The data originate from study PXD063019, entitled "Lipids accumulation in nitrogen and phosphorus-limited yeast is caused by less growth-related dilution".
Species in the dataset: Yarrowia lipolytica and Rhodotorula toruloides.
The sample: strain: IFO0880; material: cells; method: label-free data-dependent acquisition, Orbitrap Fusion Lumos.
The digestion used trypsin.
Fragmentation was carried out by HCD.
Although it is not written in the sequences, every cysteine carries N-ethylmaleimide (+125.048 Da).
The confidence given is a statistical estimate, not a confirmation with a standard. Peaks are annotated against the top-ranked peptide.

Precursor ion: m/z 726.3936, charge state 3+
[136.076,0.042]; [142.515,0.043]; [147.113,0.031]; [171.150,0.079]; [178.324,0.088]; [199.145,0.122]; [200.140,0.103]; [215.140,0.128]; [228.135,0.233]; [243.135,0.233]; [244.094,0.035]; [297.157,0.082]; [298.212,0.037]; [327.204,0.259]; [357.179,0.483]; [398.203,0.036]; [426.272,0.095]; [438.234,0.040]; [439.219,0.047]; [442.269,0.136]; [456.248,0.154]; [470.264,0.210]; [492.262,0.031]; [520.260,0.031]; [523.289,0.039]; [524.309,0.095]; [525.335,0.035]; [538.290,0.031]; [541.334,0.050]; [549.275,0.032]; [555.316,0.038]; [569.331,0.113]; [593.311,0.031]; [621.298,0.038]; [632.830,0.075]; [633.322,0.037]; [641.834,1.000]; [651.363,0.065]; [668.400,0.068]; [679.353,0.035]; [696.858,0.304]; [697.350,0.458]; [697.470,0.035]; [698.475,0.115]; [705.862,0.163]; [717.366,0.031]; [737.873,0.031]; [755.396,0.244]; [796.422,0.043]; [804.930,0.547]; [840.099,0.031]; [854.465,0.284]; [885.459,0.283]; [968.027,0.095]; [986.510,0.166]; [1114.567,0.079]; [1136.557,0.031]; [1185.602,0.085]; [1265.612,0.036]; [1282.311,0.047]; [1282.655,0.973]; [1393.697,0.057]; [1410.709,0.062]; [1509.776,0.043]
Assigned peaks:
- y1 +K, 147.11
- y5, 523.29
- y8 +PHQ, 885.46
- y9 +T, 986.51
- y10 +Q, 1114.57
- y11 +A, 1185.60
- y11++, 593.31
- y12 +P, 1282.66
- y12++, 641.83
- y13 +Q, 1410.71
- y13++, 705.86
- y14 +V, 1509.78
- y14++, 755.40
- y15++ +V, 804.93
- y16++ +V, 854.47
- y18++ +NL, 968.03
- b2 +IE, 243.14
- b3 +N, 357.18
- b4 +L, 470.26
- b5 +V, 569.33
- b6 +V, 668.40
- y10-NH3++, 549.28
- y12-H2O++, 632.83
- y12-NH3++, 633.32
- y13-NH3, 1393.70
- y13-H2O++, 696.86
- y13-NH3++, 697.35
- y15-NH3++, 796.42
- a2, 215.14
- a4, 442.27
- a5, 541.33
- VV-CO internal, 171.15
- VV internal, 199.15
- NL-CO internal, 200.14
- NL internal, 228.14
- EN internal, 244.09
- QPA internal, 297.16
- VVV internal, 298.21
- NLV internal, 327.20
- PAQT internal, 398.20
- NLVV internal, 426.27
- ENLV internal, 456.25
- imm Y, 136.08
Best match: IENLVVVQPAQTPHQYGGVK - confident
Modified residues: none; Formula: C98H157N27O29; Precursor error: -2.3 ppm; Explained intensity: 89%; Bond coverage: 13 of 19; Neutral mass: 2176.159 Da